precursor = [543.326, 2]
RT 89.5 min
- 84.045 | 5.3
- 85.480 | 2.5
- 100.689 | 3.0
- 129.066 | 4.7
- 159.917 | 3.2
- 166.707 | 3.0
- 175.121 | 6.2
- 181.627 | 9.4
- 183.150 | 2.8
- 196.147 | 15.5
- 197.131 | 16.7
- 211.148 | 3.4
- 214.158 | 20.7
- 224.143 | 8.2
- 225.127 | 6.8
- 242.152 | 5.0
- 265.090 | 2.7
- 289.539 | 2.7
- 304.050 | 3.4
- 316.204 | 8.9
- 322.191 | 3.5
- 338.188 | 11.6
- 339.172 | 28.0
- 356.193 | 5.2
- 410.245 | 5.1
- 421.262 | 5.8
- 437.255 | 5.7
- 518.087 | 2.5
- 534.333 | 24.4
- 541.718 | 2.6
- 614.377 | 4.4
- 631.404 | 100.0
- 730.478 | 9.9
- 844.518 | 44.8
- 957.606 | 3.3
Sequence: QINVPIVFR
How sure: 99%
Modifications: none
Chemical formula: C51H84N14O12
Explained intensity: 85%
Bond coverage: 8 of 8
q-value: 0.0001
Neutral mass: 1084.637 Da
Peaks accounted for:
- Imm-Q-NH3, 84.05
- y1, 175.12
- int PI-CO, 183.15
- int VP, 197.13
- int PI, 211.15
- a2, 214.16
- b2-H2O, 224.14
- b2-NH3, 225.13
- b2, 242.15
- y5++, 316.20
- y2, 322.19
- b3-H2O, 338.19
- b3-NH3, 339.17
- b3, 356.19
- y3, 421.26
- b4-H2O, 437.26
- y4, 534.33
- y5-NH3, 614.38
- y5, 631.40
- y6, 730.48
- y7, 844.52
- y8, 957.61

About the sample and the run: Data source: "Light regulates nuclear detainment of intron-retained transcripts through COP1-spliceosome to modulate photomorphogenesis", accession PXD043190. The sample was prepared from Arabidopsis thaliana. Experimental condition: genotype: DCS1 overexpression (YFP tag); treatment: immunoprecipitation bait DCS1 (YFP tag). The protease here was trypsin. Instrument = Orbitrap Fusion; fragmentation = HCD.